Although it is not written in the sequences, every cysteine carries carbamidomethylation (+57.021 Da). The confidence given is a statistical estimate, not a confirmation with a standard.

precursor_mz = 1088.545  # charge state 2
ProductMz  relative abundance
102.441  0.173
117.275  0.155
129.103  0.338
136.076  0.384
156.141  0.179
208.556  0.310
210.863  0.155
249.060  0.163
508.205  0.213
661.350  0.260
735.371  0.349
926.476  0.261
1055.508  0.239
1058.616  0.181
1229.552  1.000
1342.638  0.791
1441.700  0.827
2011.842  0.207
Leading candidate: AGYTDKVVIGMDVAASEFFR, probable, 90%
PTMs: none | Calculated mass: 2175.0670 Da | Share of listed intensity explained: 62% | Backbone bonds with an ion: 5 of 19 | Precursor neutral mass: 2175.075 Da | Stretches of unproven order: A1-D5, K6-V7, G10-D12, V13-R20
Ions assigned:
* 136.076 = imm(Y)
* 508.205 = b5
* 735.371 = b7
* 926.476 = y8
* 1229.552 = y11
* 1342.638 = y12
* 1441.700 = y13

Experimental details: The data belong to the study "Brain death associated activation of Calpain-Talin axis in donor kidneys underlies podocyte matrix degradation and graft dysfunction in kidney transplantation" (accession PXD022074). The biological material was derived from Homo sapiens. Digestion was done with trypsin. The spectra were recorded on Q Exactive HF.